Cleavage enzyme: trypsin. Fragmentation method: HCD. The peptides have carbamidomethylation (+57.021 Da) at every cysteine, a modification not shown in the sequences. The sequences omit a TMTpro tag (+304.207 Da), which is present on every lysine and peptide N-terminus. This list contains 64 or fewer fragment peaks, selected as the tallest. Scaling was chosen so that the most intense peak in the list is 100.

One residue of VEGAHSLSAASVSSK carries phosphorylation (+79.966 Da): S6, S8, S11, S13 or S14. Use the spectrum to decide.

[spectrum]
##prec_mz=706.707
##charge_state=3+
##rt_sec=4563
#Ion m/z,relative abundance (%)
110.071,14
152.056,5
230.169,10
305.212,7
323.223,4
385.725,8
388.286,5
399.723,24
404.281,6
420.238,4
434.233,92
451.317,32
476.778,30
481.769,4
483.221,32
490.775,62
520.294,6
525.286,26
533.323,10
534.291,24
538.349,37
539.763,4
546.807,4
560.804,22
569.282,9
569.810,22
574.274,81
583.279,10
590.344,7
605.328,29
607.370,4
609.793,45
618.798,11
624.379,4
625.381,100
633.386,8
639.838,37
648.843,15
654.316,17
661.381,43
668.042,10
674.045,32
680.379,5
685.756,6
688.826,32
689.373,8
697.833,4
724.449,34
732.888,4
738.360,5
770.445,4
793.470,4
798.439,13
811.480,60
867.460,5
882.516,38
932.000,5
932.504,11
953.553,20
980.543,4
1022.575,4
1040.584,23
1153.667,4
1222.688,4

The site of modification is S6; the peptide is VEGAHS[+79.9663]LSAASVSSK. Agreement with b(6)++ at 483.221, y(8) at 1040.584 and y(9) at 1153.667 is found for S6 but not for S8. Compatible with b(6)++ at 483.221, y(5) at 811.480 and y(6) at 882.516: S6. Not compatible: S11. Compatible with y(3) at 625.381, y(5) at 811.480 and y(6) at 882.516: S6. Not compatible: S13.

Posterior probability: 0.99
Peak labels: 110.071 [imm(H)]; 305.212 [whole tag]; 399.723 [b(5)++]; 404.281 [b(1)]; 434.233 [b(6)-H3PO4++]; 451.317 [y(1)]; 483.221 [b(6)++]; 490.775 [b(7)-H3PO4++]; 533.323 [b(2)]; 534.291 [b(8)-H3PO4++]; 538.349 [y(2)]; 539.763 [b(7)++]; 569.810 [b(9)-H3PO4++]; 574.274 [b(8)-H2O++]; 583.279 [b(8)++]; 590.344 [b(3)]; 605.328 [b(10)-H3PO4++]; 607.370 [y(3)-H2O]; 609.793 [b(9)-H2O++]; 618.798 [b(9)++]; 625.381 [y(3)]; 633.386 [a(4)]; 648.843 [b(11)-H3PO4++]; 654.316 [b(10)++]; 661.381 [b(4)]; 674.045 [precursor-H3PO4+++]; 680.379 [y(11)-H3PO4++]; 688.826 [b(11)-H2O++]; 697.833 [b(11)++]; 724.449 [y(4)]; 738.360 [b(12)-H2O++]; 770.445 [a(5)]; 793.470 [y(5)-H2O]; 798.439 [b(5)]; 811.480 [y(5)]; 867.460 [b(6)-H3PO4]; 882.516 [y(6)]; 953.553 [y(7)]; 980.543 [b(7)-H3PO4]; 1022.575 [y(8)-H2O]; 1040.584 [y(8)]; 1153.667 [y(9)]; 1222.688 [y(10)-H3PO4]